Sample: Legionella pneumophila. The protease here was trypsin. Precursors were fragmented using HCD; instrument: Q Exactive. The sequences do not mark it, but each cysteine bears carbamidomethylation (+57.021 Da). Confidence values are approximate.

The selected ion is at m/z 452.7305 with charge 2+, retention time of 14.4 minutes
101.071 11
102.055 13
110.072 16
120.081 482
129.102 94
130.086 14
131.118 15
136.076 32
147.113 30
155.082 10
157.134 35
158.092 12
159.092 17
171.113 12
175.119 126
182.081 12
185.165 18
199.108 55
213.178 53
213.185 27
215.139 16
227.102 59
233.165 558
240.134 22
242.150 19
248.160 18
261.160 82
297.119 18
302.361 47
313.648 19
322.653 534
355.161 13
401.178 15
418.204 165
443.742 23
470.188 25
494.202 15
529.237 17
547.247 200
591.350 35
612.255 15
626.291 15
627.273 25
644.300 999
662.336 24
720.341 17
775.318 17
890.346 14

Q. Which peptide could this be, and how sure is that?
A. FLPEQDR
Confidence: fairly confident, 95%
Alternatives: none

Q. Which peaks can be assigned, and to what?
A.
175.119 y1
418.204 y3
547.247 y4
644.300 y5
322.653 y5^2
261.160 b2
158.092 y1-NH3
401.178 y3-NH3
529.237 y4-H2O
626.291 y5-H2O
627.273 y5-NH3
313.648 y5-H2O^2
233.165 a2
199.108 int PE-CO
227.102 int PE
355.161 int PEQ
470.188 int PEQD
101.071 imm(Q)
102.055 imm(E)
120.081 imm(F)